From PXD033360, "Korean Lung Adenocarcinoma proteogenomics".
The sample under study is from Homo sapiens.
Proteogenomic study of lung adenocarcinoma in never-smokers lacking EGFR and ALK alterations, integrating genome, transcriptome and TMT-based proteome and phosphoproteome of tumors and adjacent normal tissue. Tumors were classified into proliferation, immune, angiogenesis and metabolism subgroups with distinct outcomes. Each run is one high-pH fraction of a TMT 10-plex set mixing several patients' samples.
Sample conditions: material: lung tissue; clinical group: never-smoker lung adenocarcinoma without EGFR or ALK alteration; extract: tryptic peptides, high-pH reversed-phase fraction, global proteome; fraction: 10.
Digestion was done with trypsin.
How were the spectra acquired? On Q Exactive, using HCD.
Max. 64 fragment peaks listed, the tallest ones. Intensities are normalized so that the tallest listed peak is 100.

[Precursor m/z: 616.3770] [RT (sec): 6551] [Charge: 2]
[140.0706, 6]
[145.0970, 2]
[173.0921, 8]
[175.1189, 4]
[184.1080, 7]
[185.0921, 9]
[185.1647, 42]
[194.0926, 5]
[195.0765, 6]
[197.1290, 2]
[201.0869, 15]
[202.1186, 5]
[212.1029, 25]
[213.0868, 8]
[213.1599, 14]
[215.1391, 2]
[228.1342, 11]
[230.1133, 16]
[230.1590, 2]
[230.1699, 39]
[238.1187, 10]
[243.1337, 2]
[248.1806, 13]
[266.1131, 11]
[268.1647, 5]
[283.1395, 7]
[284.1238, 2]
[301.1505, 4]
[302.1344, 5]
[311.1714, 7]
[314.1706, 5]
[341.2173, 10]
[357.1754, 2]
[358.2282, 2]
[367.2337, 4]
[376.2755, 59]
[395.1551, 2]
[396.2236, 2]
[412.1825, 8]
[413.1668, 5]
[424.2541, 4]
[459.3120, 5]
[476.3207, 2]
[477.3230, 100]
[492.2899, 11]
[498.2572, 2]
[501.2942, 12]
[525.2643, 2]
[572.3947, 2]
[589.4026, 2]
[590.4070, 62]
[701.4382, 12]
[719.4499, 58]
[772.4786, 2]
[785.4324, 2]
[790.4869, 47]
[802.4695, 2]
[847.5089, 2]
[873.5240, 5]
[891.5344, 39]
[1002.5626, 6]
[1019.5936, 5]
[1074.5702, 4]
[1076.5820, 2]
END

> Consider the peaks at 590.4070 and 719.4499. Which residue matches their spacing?
The gap equals 129.0429 and corresponds to glutamate (E), which has a residue mass of 129.0426.

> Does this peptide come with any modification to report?
Yes, specifically a TMT 6/10/11-plex tag on K9.

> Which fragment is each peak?
y1 +K(tmt) 376.2755; y2 +T 477.3230; y3 +L 590.4070; y4 +E 719.4499; y5 +A 790.4869; y6 +T 891.5344; y7 +Q 1019.5936; b2 +LV 213.1599; b3 +Q 341.2173; y2-H2O 459.3120; y3-H2O 572.3947; y4-H2O 701.4382; y5-H2O 772.4786; y6-H2O 873.5240; y7-NH3 1002.5626; y7-H2O++ 501.2942; b4-H2O 424.2541; a2 185.1647; internal TA-CO 145.0970; internal TA 173.0921; internal LT-H2O 197.1290; internal AE 201.0869; internal QT-CO 202.1186; internal QT-H2O 212.1029; internal LT 215.1391; internal VQ 228.1342; internal QT 230.1133; internal EL 243.1337; internal QTA-H2O 283.1395; internal TAE-H2O 284.1238; internal QTA 301.1505; internal TAE 302.1344; internal AEL 314.1706; cleaved tag 230.1699

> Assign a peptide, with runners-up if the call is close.
LVQTAELTK(tmt) [0.99]

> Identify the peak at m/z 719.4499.
The peak at m/z 719.4499 belongs to y4, i.e. the last 4 residues (ELTK), charge 1+.